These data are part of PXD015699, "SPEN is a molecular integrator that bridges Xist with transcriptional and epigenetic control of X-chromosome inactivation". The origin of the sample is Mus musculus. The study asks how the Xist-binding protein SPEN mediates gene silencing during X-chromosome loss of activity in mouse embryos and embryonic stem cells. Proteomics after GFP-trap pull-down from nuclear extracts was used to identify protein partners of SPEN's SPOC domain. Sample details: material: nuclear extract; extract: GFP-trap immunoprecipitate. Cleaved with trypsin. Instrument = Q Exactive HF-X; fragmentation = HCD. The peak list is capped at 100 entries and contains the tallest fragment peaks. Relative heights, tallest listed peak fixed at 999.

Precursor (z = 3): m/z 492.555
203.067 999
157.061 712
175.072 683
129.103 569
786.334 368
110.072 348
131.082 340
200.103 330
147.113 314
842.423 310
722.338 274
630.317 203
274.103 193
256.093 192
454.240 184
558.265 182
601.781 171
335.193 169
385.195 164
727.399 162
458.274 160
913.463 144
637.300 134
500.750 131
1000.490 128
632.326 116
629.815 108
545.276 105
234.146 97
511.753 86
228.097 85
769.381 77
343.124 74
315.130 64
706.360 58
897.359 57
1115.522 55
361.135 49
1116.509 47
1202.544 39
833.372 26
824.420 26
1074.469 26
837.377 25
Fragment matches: 147.113 = y1+ +K; 234.146 = y2+ +S; 335.193 = y3+ +T; 727.399 = y6+ +TYK; 842.423 = y7+ +D; 913.463 = y8+ +A; 1000.490 = y9+ +S; 500.750 = y9++; 1115.522 = y10+ +D; 558.265 = y10++; 1202.544 = y11+ +S; 601.781 = y11++; 637.300 = y12++ +A; 203.067 = b2+ +SD; 274.103 = b3+ +A; 361.135 = b4+ +S; 129.103 = y1-H2O+; 824.420 = y7-H2O+; 256.093 = b3-H2O+; 343.124 = b4-H2O+; 175.072 = a2+
Possible identities:
1) SDASDSADTYKTSK (near certain)
Molecular formula: C59H94N16O28; Calculated mass: 1474.6423 Da; Bonds covered: 10 of 13; Organism: Mus musculus; Measured neutral mass: 1474.643 Da; Order taken from the database: S1-D2, T9-K11